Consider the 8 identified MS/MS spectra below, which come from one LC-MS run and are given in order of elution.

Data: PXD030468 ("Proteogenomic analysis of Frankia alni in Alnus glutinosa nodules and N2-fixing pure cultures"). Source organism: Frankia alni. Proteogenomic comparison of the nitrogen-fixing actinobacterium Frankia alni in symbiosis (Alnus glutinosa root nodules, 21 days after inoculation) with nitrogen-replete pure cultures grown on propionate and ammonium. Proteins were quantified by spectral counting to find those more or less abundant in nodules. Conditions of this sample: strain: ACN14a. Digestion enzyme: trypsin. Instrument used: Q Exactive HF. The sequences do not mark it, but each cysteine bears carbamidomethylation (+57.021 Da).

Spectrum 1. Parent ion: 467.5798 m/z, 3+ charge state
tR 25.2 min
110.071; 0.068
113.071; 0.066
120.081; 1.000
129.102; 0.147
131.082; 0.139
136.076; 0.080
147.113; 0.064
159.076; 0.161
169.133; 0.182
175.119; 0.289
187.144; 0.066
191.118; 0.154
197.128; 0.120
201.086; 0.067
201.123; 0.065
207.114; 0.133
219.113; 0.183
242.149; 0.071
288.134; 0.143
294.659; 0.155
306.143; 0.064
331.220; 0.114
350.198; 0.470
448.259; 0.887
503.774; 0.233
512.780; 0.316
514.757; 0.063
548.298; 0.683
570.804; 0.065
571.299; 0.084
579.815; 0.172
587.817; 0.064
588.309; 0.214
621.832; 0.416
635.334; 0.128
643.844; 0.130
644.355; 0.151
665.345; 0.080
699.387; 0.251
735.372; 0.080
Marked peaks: 120.081 (F immonium), 131.082 (a2), 159.076 (b2), 169.133 (int. PV-CO), 175.119 (y1), 191.118 (int. FA-CO), 197.128 (int. PV), 201.086 (int. AE), 219.113 (int. FA), 288.134 (b3-H2O), 306.143 (b3), 331.220 (y2), 350.198 (y6++), 448.259 (y8++), 503.774 (y9-H2O++), 512.780 (y9++), 548.298 (y10++), 621.832 (y11++), 665.345 (y12++), 699.387 (y6)
Best match: ASFAEPVPAAERR - 99%
Modifications: none

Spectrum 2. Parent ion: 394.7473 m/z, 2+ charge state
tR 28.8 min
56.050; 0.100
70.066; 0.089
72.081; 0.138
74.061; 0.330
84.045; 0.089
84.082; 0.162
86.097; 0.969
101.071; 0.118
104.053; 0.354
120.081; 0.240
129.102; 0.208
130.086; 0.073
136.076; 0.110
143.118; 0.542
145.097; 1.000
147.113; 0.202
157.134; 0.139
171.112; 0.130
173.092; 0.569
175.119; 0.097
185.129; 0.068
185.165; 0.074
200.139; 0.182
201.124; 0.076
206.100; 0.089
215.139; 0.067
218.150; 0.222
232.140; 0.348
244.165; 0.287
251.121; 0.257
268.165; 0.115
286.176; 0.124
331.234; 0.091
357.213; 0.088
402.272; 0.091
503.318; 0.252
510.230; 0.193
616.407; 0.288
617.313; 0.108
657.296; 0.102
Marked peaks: 74.061 (a1), 84.082 (K-NH3 immonium), 86.097 (L/I immonium), 129.102 (y1-H2O), 130.086 (y1-NH3), 145.097 (a2), 147.113 (y1), 157.134 (int. AL-CO), 173.092 (b2), 185.129 (int. AL), 200.139 (y2-H2O), 201.124 (y2-NH3), 215.139 (int. LT), 218.150 (y2), 268.165 (b3-H2O), 286.176 (b3), 331.234 (y3), 357.213 (int. ALTA), 402.272 (y4), 503.318 (y5), 616.407 (y6)
Best match: TALTALAK - 99%
Modifications: none

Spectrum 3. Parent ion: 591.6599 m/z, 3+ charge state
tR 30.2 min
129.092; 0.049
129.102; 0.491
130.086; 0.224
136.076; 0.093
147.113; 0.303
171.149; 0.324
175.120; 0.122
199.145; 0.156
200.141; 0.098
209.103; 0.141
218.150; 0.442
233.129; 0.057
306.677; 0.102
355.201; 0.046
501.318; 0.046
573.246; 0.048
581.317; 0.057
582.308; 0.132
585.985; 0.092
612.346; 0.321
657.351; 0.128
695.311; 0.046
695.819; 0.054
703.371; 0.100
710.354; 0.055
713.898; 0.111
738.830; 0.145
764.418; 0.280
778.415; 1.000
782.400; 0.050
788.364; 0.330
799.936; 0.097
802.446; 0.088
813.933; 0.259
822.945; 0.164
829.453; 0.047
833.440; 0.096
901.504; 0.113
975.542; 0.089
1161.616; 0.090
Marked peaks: 129.102 (y1-H2O), 130.086 (y1-NH3), 136.076 (Y immonium), 147.113 (y1), 200.141 (y2-H2O), 218.150 (y2), 306.677 (b5++), 355.201 (b6++), 581.317 (y10++), 585.985 (p-NH3+++), 612.346 (b5), 657.351 (b11++), 713.898 (b12++), 778.415 (b13++), 802.446 (y7), 813.933 (b14++), 901.504 (y8), 1161.616 (y10)
Best match: VRDLQPYVGRELEAK - 99%
Modifications: none

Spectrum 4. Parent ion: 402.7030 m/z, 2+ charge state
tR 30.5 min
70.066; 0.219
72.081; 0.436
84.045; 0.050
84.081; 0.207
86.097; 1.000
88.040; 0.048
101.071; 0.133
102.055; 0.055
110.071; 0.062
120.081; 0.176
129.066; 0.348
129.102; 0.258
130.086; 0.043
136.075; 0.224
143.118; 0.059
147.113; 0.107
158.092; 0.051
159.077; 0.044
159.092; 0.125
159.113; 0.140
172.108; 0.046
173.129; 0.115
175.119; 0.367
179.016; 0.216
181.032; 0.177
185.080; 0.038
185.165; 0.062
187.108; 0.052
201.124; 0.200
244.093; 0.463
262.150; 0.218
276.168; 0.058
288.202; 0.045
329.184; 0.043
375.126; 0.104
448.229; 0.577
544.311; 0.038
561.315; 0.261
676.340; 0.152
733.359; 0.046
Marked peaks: 86.097 (L/I immonium), 88.040 (D immonium), 101.071 (a2), 129.066 (b2), 158.092 (y1-NH3), 159.092 (W immonium), 175.119 (y1), 244.093 (b3), 262.150 (y2), 448.229 (y3), 561.315 (y4), 676.340 (y5), 733.359 (y6)
Best match: AGDLWSR - 99%
Modifications: none

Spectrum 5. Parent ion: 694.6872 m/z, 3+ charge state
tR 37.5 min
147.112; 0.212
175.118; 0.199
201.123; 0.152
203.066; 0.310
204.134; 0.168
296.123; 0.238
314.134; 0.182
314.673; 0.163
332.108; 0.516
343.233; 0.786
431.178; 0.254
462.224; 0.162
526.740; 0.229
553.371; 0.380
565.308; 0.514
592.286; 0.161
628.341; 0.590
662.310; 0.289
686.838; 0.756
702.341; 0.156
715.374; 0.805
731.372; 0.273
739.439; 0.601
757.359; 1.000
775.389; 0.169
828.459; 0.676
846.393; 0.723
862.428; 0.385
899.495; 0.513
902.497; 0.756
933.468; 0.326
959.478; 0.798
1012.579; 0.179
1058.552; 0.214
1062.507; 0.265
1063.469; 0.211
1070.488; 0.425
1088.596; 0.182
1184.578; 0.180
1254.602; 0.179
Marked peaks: 175.118 (y1), 296.123 (int. PSE-H2O), 314.134 (int. PSE), 314.673 (y6++), 462.224 (b10-H2O++), 526.740 (b11-H2O++), 592.286 (b12++), 628.341 (y6), 715.374 (y7), 757.359 (b8), 828.459 (y8), 899.495 (y9), 1012.579 (y10), 1070.488 (b11), 1254.602 (b13)
Best match: RAADAGSQPSELAISPADVAR - 90%
Modifications: none

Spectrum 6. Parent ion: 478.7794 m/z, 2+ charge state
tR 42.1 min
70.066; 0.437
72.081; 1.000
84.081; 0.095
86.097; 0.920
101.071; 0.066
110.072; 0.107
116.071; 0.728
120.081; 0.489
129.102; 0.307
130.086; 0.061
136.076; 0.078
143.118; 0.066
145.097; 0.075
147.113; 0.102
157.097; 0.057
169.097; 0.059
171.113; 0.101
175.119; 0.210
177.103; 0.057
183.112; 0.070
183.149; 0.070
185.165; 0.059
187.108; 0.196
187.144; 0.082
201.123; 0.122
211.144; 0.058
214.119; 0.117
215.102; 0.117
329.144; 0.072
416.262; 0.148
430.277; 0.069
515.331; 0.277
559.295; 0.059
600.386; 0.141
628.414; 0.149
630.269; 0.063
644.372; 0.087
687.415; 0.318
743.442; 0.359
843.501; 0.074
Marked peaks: 72.081 (V immonium), 86.097 (L/I immonium), 101.071 (Q immonium), 129.102 (int. GV-CO), 157.097 (int. GV), 175.119 (y1), 187.108 (int. VD-CO), 214.119 (b3), 215.102 (int. VD), 329.144 (b4), 416.262 (y3), 515.331 (y4), 628.414 (y5), 743.442 (y6)
Best match: GGVDLVQLR - 98%
Modifications: none
Apparently also in the isolation window: LGVSGIVGVR, 2+, precursor 478.80. Ions: 171.113 (b2), 430.277 (y4), 600.386 (y6), 687.415 (y7), 843.501 (y9)

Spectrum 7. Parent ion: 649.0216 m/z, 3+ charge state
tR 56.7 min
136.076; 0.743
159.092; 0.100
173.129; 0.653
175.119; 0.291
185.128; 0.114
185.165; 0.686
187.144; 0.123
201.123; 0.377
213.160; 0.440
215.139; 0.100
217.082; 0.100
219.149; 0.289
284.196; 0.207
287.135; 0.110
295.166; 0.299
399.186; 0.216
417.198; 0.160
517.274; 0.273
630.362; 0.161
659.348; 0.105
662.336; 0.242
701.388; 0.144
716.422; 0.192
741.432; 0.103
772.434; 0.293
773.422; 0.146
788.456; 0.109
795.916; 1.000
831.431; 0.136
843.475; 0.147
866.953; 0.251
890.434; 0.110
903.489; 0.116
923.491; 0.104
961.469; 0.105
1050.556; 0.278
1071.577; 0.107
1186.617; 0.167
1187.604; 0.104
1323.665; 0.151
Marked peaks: 175.119 (y1), 185.128 (int. LA), 185.165 (a2), 213.160 (b2), 284.196 (b3), 517.274 (y5), 630.362 (y6), 662.336 (y13++), 701.388 (y7), 741.432 (b8-H2O), 772.434 (y8), 795.916 (y16++), 831.431 (y17++), 843.475 (y9), 866.953 (y18++), 923.491 (y19++), 1071.577 (y11), 1186.617 (y12), 1323.665 (y13)
Best match: VLAAPGIHDDLAAALAEAAR - 99%
Modifications: none

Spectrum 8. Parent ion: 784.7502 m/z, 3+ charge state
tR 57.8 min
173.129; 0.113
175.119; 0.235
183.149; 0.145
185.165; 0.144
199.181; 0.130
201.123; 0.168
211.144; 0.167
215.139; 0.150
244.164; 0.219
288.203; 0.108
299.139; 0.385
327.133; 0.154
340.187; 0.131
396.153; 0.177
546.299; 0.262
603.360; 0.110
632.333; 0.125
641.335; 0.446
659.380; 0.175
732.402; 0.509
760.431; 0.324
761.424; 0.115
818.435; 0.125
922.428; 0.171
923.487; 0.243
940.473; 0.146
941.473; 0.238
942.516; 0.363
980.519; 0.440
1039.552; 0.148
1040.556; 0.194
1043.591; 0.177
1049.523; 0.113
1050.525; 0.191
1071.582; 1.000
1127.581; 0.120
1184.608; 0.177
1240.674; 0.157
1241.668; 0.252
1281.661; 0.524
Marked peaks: 173.129 (int. SL-CO), 175.119 (y1), 183.149 (int. PL-CO), 201.123 (int. SL), 211.144 (int. PL), 215.139 (int. TL), 288.203 (y2), 340.187 (int. IEP), 546.299 (y5), 603.360 (b5), 632.333 (y12-H2O++), 641.335 (y12++), 659.380 (y6), 732.402 (b6), 760.431 (y7), 923.487 (y8), 980.519 (y9), 1043.591 (a9), 1071.582 (b9), 1127.581 (y10), 1184.608 (y11), 1281.661 (y12)
Best match: SRFVIEPLEPGFGYTLGNSLR - 99%
Modifications: none